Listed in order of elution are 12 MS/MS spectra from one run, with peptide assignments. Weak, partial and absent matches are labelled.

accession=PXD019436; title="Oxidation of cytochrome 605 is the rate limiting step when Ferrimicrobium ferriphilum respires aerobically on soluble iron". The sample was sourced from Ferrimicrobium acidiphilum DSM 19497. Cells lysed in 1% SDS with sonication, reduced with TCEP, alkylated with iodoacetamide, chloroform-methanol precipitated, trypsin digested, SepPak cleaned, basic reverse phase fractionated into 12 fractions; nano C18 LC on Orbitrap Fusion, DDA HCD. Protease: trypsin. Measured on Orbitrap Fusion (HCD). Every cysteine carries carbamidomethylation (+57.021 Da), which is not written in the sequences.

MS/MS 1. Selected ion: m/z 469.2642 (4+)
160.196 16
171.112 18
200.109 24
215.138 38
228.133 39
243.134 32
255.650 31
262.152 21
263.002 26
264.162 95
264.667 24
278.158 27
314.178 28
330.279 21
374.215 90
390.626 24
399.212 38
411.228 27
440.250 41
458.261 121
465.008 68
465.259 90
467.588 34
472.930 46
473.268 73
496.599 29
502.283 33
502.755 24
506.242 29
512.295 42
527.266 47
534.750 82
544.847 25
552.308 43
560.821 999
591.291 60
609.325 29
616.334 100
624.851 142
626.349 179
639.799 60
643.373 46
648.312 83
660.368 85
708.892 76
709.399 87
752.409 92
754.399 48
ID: KLESPAQPLRQVGAHSR (confidence 99%)
Neutral mass: 1873.028 Da
Annotation:
mz,ion
200.11,y3 2+
215.14,internal-LE-CO
228.13,internal-QV
243.13,internal-LE
262.15,y2
278.16,b5 2+
374.22,b10 3+
399.21,y3
440.25,b4-H2O
458.26,b4
465.01,p-NH3 4+
465.26,p-NH3 4+ 13C
472.93,y13 3+
473.27,y13 3+ 13C
512.30,y9 2+
527.27,y5
552.31,b10-NH3 2+
560.82,b10 2+
609.33,b6-NH3
616.33,b11-NH3 2+
624.85,b11 2+
626.35,b6
660.37,y12 2+
708.89,y13 2+
709.40,y13 2+ 13C
752.41,y14 2+
754.40,b7

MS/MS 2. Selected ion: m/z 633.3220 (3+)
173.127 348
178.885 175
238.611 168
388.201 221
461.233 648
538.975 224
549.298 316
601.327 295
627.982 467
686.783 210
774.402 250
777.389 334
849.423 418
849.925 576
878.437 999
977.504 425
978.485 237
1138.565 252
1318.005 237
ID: SLGHELHFVTNNSSLSR (confidence 90%)
Neutral mass: 1896.944 Da
Annotation:
mz,ion
173.13,a2
461.23,b8 2+
549.30,y5
777.39,y7
849.42,y15 2+
849.93,y15 2+ 13C
878.44,y8
977.50,y9

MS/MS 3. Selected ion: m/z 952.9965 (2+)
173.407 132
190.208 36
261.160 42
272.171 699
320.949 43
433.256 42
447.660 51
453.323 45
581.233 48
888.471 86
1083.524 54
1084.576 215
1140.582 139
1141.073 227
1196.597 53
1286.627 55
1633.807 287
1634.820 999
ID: YLRPGAELYPVATSDPR (confidence 60%); else something else (confidence 40%)
Neutral mass: 1903.978 Da
Annotation:
mz,ion
272.17,y2
433.26,b3
1633.81,b15

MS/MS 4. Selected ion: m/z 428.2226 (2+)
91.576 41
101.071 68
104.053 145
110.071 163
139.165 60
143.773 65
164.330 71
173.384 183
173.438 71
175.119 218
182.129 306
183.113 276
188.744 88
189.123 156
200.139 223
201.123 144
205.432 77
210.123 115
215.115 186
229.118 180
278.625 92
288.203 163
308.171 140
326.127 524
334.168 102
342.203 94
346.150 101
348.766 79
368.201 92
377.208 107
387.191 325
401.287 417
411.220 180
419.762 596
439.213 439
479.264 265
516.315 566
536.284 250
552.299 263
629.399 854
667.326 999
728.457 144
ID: MGHLLDLG (confidence 60%); else something else (confidence 40%)
Neutral mass: 854.431 Da
Annotation:
mz,ion
104.05,imm M
110.07,imm H
189.12,y2
308.17,internal-GHL
326.13,b3
334.17,b6 2+
342.20,internal-LLD
411.22,a4
439.21,b4
479.26,internal-HLLD
552.30,b5
667.33,b6

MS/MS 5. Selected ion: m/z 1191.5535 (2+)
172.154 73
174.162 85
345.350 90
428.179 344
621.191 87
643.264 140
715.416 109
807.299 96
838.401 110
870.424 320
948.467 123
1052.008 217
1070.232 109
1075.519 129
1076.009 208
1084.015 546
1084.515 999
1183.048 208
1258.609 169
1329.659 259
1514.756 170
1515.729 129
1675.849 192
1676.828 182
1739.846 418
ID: TNPNTDPQGQAFYEM(ox)VELGVR (confidence 90%)
Neutral mass: 2381.092 Da
Annotation:
mz,ion
428.18,internal-PNTD
643.26,b6
870.42,y15 2+
948.47,y8
1052.01,y19-CH4SO 2+
1084.02,y19 2+
1084.52,y19 2+ 13C
1183.05,p-NH3 2+
1258.61,y10
1329.66,y11
1514.76,y13
1675.85,y15-CH4SO
1739.85,y15

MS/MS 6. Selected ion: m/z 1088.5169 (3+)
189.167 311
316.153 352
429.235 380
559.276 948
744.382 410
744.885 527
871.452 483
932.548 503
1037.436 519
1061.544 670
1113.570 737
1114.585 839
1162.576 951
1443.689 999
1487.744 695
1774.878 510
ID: not identified
Neutral mass: 3262.529 Da

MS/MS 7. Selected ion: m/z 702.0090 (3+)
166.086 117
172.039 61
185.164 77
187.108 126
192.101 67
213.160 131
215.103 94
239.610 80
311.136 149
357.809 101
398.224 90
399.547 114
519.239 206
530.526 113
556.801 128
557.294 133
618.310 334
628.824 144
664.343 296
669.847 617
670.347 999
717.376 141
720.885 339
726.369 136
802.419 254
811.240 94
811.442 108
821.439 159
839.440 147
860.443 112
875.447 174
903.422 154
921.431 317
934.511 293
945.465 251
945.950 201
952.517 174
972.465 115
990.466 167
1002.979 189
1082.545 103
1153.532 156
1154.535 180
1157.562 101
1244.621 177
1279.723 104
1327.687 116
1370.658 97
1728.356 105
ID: VDGNDYIAVANLM(ox)HELTGR (confidence 90%)
Neutral mass: 2103.005 Da
Annotation:
mz,ion
187.11,a2
215.10,b2
628.82,y11 2+
664.34,y12 2+
720.89,y13 2+
802.42,y14 2+
945.47,y17 2+
1002.98,y18 2+
1157.56,y10
1327.69,y12
Probable co-eluting peptide: EAQLFHILYDGTVVDEQK/3 at m/z 702.36, with y4 519.24, y5 618.31, y6 717.38, b7 839.44, y8 875.45, y10 1153.53

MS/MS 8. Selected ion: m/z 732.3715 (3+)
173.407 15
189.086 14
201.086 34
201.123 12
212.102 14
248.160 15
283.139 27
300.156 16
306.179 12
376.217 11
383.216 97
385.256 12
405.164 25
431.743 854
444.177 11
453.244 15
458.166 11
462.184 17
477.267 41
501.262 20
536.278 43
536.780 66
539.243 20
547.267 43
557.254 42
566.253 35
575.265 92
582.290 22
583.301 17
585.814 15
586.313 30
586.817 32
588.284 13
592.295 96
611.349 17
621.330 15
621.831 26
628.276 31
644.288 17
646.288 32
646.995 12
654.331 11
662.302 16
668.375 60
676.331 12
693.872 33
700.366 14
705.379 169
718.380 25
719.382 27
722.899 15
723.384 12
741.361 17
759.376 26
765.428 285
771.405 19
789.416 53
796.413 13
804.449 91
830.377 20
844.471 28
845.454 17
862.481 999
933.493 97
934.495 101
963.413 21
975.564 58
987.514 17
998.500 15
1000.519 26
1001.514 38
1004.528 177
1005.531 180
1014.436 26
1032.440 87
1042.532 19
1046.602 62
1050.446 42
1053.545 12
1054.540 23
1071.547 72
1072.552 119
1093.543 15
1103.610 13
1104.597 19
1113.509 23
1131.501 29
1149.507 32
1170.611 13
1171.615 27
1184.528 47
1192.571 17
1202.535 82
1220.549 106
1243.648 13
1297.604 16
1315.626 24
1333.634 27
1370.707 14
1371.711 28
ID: STDTGISWDSVALPPGPELPR (confidence 99%)
Neutral mass: 2194.093 Da
Annotation:
mz,ion
189.09,b2
201.12,internal-IS
306.18,y5 2+
383.22,y7 2+
385.26,y3
405.16,b4
431.74,y8 2+
444.18,b5-H2O
462.18,b5
557.25,b6-H2O
575.27,b6
611.35,y5
644.29,b7-H2O
662.30,b7
668.38,y6
765.43,y7
830.38,b8-H2O
844.47,y8-H2O
845.45,y8-NH3
862.48,y8
963.41,b9
975.56,y9
1032.44,b10-H2O
1046.60,y10
1050.45,b10
1054.54,y20 2+
1131.50,b11-H2O
1149.51,b11
1202.54,b12-H2O
1220.55,b12
1315.63,b13-H2O
1333.63,b13

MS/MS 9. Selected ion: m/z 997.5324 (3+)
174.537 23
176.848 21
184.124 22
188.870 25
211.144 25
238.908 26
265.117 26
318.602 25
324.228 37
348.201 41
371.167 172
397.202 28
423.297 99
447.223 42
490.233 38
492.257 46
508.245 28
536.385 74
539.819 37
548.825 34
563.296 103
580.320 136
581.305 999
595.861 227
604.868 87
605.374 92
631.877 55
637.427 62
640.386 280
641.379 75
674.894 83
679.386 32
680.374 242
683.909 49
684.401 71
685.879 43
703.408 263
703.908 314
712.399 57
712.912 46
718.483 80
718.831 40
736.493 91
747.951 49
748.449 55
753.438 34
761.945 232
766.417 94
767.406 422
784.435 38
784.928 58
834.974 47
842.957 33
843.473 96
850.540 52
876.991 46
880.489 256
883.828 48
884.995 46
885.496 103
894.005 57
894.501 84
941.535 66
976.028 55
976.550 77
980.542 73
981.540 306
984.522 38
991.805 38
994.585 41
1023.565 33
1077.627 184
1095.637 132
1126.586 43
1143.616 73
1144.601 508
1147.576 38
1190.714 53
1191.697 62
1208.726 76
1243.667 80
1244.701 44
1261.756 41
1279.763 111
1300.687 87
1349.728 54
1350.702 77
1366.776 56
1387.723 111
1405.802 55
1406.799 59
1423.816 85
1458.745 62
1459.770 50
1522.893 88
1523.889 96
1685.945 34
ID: not identified
Neutral mass: 2989.575 Da

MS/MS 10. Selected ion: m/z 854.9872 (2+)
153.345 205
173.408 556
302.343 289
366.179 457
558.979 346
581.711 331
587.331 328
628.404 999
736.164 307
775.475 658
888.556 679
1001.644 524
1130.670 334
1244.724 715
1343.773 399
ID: AFFVNEILFPLGLTK (confidence 99%)
Neutral mass: 1707.960 Da
Annotation:
mz,ion
366.18,b3
628.40,y6
775.48,y7
888.56,y8
1001.64,y9
1130.67,y10
1244.72,y11
1343.77,y12

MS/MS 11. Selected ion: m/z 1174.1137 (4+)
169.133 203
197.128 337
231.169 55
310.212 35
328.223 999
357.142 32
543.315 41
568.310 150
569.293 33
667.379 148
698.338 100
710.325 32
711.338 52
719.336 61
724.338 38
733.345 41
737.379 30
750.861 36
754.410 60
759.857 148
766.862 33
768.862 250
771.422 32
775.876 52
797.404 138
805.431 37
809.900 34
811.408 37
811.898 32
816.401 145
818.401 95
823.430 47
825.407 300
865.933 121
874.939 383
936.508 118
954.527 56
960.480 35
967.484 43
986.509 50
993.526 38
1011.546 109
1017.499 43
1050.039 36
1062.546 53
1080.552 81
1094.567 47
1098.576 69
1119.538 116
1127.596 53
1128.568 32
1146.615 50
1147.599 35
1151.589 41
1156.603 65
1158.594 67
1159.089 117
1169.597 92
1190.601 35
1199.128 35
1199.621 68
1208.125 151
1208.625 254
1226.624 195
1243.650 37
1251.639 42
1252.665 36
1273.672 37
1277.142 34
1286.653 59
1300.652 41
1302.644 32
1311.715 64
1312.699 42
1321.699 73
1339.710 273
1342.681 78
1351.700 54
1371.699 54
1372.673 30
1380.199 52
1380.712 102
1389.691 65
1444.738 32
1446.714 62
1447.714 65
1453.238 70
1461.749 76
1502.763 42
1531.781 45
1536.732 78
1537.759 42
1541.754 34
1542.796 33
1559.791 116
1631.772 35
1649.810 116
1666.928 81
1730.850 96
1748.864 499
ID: no peptide assigned
Neutral mass: 4692.426 Da

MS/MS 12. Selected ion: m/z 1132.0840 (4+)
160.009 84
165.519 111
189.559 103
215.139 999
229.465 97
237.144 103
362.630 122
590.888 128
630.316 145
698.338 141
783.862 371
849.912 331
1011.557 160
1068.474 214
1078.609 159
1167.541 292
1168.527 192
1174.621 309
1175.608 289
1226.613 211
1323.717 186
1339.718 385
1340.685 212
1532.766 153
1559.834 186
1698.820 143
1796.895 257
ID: no peptide assigned
Neutral mass: 4524.307 Da